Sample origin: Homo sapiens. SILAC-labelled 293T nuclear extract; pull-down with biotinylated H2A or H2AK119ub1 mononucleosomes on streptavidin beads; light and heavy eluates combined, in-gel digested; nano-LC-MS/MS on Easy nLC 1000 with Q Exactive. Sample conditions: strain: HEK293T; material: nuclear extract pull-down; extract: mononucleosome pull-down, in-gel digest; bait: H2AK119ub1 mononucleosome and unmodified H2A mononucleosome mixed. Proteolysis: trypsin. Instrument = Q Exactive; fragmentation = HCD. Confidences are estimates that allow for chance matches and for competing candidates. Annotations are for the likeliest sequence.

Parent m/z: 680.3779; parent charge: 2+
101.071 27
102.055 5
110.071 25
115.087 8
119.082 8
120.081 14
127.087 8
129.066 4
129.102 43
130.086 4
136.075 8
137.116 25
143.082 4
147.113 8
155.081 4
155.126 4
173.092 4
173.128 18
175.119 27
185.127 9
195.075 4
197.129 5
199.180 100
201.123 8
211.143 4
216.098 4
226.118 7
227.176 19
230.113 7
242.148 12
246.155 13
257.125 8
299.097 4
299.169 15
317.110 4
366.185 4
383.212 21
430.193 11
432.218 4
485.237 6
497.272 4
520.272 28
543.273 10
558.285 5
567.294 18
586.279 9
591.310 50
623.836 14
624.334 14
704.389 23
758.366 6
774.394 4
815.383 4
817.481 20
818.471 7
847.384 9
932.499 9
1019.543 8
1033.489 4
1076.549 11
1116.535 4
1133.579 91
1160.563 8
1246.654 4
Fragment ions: {"175.119": "y1 +R", "246.155": "y2 +A", "383.212": "y3 +H", "520.272": "y4 +H", "591.310": "y5 +A", "704.389": "y6 +I", "817.481": "y7 +L", "932.499": "y8 +D", "1019.543": "y9 +S", "1076.549": "y10 +G", "1133.579": "y11 +G", "567.294": "y11^2", "1246.654": "y12 +I", "623.836": "y12^2", "227.176": "b2 +II", "543.273": "b6", "366.185": "y3-NH3", "1116.535": "y11-NH3", "558.285": "y11-H2O^2", "199.180": "a2", "185.127": "IA internal", "317.110": "GGSD internal", "110.071": "immonium H", "624.334": "y12^2 isotope"}
Sequence: IIGGSDLIAHHAR
Match probability: 99%
Calculated mass: 1358.7419 Da
Matched intensity: 60%
Bonds covered: 12 of 12
From protein: Nibrin (NBN, O60934)
Precursor neutral mass: 1358.741 Da